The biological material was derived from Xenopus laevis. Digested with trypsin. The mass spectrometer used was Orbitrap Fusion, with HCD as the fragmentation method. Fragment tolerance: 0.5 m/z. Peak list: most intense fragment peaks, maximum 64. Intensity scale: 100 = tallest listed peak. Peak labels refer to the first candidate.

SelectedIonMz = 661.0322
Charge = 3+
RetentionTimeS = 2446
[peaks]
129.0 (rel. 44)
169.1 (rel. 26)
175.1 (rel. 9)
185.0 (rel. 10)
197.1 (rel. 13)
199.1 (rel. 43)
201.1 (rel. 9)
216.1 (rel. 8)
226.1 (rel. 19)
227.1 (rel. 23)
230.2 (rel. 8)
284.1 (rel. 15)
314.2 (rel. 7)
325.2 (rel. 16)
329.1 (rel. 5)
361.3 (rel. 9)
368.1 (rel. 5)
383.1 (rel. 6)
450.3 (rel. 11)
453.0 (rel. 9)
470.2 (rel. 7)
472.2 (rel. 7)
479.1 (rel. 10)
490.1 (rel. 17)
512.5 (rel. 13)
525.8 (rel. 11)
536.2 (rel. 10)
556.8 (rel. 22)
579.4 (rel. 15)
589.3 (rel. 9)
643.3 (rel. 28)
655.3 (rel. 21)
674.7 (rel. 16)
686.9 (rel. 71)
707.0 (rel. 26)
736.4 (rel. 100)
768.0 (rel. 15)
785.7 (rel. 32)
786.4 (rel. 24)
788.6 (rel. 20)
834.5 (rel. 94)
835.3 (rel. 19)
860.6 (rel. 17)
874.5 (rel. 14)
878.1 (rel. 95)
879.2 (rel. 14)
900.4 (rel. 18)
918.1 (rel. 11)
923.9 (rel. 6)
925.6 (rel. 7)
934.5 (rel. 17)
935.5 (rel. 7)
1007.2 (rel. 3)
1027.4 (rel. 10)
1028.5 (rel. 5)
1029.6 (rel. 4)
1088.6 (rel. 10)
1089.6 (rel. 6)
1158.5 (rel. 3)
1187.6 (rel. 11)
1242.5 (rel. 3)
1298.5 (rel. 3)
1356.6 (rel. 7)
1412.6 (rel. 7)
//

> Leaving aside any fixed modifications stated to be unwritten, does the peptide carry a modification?
None.

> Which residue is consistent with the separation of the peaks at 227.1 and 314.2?
It works out to 87.1, which fits serine (S) (residue mass 87.0).

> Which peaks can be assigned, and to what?
175.1 y1+ +R | 579.4 y10++ | 686.9 y12++ +SQ | 736.4 y13++ +V | 785.7 y14++ +V | 834.5 y15++ +P | 556.8 y15+++ | 878.1 y16++ +S | 934.5 y17++ +L | 227.1 b2+ +LL | 314.2 b3+ +S | 925.6 y17-H2O++ | 199.1 a2+ | 643.3 y11++ or y5-H2O+ | 655.3 precursor-H2O+++

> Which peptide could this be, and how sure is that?
LLSPVVSQISAPQSNRER (prob. 99%)

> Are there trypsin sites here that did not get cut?
Yes, 1: after R16.

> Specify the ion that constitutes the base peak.
m/z 736.4 is assigned as y13++, that is, the last 13 residues (VSQISAPQSNRER), charge 2+.

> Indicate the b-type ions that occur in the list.
b2 and b3.